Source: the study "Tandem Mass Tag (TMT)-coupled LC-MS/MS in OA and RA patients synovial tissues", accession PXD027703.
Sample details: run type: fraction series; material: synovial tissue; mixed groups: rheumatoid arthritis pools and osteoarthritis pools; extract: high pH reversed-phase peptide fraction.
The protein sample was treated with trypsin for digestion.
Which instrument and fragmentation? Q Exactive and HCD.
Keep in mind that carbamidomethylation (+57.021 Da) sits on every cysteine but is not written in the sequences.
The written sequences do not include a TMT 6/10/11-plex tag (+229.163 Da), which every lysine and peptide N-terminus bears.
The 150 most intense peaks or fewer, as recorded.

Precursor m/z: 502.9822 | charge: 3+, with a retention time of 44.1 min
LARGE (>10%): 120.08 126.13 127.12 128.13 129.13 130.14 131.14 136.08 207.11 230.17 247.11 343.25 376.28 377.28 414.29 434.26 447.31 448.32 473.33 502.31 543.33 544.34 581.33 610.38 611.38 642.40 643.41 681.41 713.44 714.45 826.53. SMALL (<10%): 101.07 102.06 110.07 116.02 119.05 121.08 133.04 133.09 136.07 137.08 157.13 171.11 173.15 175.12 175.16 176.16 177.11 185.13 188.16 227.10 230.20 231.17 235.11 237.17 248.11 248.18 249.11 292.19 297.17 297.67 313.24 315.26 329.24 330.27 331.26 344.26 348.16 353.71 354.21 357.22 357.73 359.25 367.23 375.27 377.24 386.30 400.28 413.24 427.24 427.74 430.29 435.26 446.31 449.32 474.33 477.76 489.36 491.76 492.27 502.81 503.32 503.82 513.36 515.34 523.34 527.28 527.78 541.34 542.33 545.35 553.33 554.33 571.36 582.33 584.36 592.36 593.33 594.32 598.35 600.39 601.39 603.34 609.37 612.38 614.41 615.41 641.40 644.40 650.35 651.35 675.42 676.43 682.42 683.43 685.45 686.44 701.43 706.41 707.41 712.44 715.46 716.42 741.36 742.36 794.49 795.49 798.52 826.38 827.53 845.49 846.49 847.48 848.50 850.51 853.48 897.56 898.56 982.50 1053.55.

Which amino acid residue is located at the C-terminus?
Lysine (K).

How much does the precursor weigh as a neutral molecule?
Result 1505.925 Da; calc: (m/z − 1.00728) × 3.

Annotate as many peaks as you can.
- 376.28: y1
- 447.31: y2
- 610.38: y3
- 681.41: y4
- 794.49: y5
- 343.25: b1
- 414.29: b2
- 543.33: b3
- 642.40: b4
- 713.44: b5
- 826.53: b6
- 897.56: b7
- 359.25: y1-NH3
- 430.29: y2-NH3
- 592.36: y3-H2O
- 315.26: a1
- 386.30: a2
- 515.34: a3
- 614.41: a4
- 685.45: a5
- 157.13: internal AL-CO
- 171.11: internal VA
- 185.13: internal AL
- 207.11: internal AY-CO
- 235.11: internal AY
- 102.06: imm E
- 136.08: imm Y
- 230.17: cleaved tag
- 126.13: reporter
- 127.12: reporter
- 128.13: reporter
- 129.13: reporter
- 130.14: reporter
- 131.14: reporter
- 137.08: imm Y M+1
- 231.17: cleaved tag M+1
- 344.26: b1 M+1
- 377.28: y1 M+1
- 448.32: y2 M+1
- 449.32: y2 M+2
- 544.34: b3 M+1
- 545.35: b3 M+2
- 611.38: y3 M+1
- 612.38: y3 M+2
- 615.41: a4 M+1
- 643.41: b4 M+1
- 682.42: y4 M+1
- 714.45: b5 M+1
- 715.46: b5 M+2
- 795.49: y5 M+1
- 827.53: b6 M+1
- 898.56: b7 M+1

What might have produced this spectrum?
LAEVALAYAK
Conf.: 99%
Likely also present: HPELFEALGIAQPK [z=4] - y2 473.33, b3 593.33, y3 601.39, b4 706.41, b5 853.48, b7 1053.55